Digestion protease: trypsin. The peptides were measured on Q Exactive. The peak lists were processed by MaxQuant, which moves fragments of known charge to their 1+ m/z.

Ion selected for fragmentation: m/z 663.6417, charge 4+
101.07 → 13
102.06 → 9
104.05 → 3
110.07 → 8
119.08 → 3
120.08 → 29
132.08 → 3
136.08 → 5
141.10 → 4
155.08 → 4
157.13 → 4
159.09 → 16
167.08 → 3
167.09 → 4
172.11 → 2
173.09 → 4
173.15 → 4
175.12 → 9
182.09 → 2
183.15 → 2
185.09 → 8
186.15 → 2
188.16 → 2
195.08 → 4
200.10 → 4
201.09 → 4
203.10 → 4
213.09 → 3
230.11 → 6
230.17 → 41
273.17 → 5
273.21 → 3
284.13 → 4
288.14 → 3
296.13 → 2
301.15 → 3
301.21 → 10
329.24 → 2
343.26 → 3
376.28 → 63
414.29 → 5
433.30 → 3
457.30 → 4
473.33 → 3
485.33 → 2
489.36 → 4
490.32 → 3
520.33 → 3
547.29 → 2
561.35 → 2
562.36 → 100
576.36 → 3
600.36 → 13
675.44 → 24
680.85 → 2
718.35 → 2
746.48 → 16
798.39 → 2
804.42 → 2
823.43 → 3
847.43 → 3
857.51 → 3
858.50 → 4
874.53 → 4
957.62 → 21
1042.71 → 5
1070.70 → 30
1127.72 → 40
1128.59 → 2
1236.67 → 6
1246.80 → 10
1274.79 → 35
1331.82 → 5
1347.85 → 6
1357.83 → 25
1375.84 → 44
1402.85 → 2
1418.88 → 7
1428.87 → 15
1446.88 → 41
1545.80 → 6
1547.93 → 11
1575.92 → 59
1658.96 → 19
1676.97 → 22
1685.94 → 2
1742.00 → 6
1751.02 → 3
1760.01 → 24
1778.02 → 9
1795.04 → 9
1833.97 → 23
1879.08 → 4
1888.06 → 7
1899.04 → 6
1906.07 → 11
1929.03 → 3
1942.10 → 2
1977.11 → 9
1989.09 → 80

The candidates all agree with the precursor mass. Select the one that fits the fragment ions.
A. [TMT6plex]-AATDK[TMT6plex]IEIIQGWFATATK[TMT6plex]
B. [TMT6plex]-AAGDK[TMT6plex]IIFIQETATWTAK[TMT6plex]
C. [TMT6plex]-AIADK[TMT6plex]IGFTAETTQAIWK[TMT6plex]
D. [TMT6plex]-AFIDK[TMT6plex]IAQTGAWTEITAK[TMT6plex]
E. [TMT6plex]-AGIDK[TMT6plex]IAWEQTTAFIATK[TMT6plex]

Option C, [TMT6plex]-AIADK[TMT6plex]IGFTAETTQAIWK[TMT6plex]. Count the b and y ions that match: 2 for A, 5 for B, 20 for C, 4 for D and 3 for E.

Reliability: 0.99
Fragment annotation: 101.07: immonium Q, 102.06: immonium E, 120.08: immonium F, 155.08: internal TA-H2O, 159.09: immonium W, 172.11: internal QA-CO, 173.09: internal TA, 185.09: internal TT-H2O, 200.10: internal QA, 201.09: internal AE, 203.10: internal TT, 230.11: internal TQ, 230.17: cleaved tag, 273.17: y2-NH3++, 273.21: a1, 301.15: internal TQA, 301.21: b1, 376.28: y1, 414.29: b2, 485.33: b3, 562.36: y2, 600.36: b4, 675.44: y3, 746.48: y4, 857.51: y5-NH3, 874.53: y5, 957.62: b5, 1042.71: a6, 1070.70: b6, 1127.72: b7, 1246.80: a8, 1274.79: b8, 1347.85: a9, 1357.83: b9-H2O, 1375.84: b9, 1418.88: a10, 1428.87: b10-H2O, 1446.88: b10, 1547.93: a11, 1575.92: b11, 1658.96: b12-H2O, 1676.97: b12, 1760.01: b13-H2O, 1778.02: b13, 1888.06: b14-H2O, 1906.07: b14, 1977.11: b15